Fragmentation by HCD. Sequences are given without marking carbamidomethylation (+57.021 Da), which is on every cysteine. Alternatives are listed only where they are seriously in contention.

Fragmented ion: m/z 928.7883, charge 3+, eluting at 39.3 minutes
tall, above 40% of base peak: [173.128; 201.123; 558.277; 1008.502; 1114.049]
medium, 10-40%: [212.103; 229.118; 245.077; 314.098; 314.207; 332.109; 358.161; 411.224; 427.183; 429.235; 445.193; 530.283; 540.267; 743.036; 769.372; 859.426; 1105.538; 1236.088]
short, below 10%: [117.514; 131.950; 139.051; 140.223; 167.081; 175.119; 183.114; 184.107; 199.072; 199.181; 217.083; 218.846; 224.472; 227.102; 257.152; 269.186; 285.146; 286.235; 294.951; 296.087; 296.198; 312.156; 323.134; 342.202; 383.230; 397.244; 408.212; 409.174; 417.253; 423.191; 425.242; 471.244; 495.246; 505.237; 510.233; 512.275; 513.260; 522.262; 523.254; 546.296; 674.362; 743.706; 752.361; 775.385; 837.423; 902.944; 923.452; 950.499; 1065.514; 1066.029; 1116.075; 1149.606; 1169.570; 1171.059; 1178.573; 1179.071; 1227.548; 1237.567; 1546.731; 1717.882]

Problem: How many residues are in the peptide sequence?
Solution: A total of 25 residues.

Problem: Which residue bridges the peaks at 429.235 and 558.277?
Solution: They sit 129.042 apart, and that matches glutamate (E) (residue mass 129.043).

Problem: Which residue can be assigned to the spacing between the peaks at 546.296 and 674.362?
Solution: Taking the difference yields 128.066, in agreement with glutamine (Q), residue mass 128.059.

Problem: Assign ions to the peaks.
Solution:
m/z 1114.049: y20++
m/z 1008.502: y18++
m/z 201.123: b2
m/z 173.128: a2
m/z 558.277: b5
m/z 212.103: internal PN
m/z 358.161: internal LDE
m/z 540.267: b5-H2O
m/z 429.235: b4
m/z 530.283: a5
m/z 314.207: b3
m/z 411.224: b4-H2O
m/z 229.118: internal LD
m/z 859.426: y15++
m/z 245.077: internal DE
m/z 1236.088: y22++
m/z 1105.538: y20-NH3++
m/z 769.372: b7
m/z 837.423: y6
m/z 175.119: y1
m/z 674.362: y5
m/z 1179.071: y21++ iso1
m/z 417.253: y3
m/z 902.944: y16++
m/z 1149.606: y9
m/z 342.202: internal LLD
m/z 1065.514: y19++
m/z 510.233: internal PNPNS
m/z 775.385: y13++
m/z 296.198: b3-H2O
m/z 1169.570: y21-H2O++
m/z 752.361: b7-NH3
m/z 1717.882: y15
m/z 1178.573: y21++
m/z 546.296: y4
m/z 217.083: internal DE-CO
m/z 184.107: internal PN-CO
m/z 950.499: y7
m/z 1227.548: y22-NH3++
m/z 1546.731: b15-H2O
m/z 471.244: internal LLDE
m/z 227.102: internal EP
m/z 183.114: b2-H2O

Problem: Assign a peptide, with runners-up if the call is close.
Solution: SLLDEPNPNSPANSQAAQLYQENKR (firm)

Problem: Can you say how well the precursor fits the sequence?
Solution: The calculated value is m/z 928.7898, and the resulting error is -1.6 ppm.

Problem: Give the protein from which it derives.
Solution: Ubiquitin-conjugating enzyme E2 A (UBE2A, P49459), residues 111 to 135 (other genes whose proteins hold it: 1).

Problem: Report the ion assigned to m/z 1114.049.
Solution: Ion y20++ is the peak at m/z 1114.049: the last 20 residues (PNPNSPANSQAAQLYQENKR), charge 2+.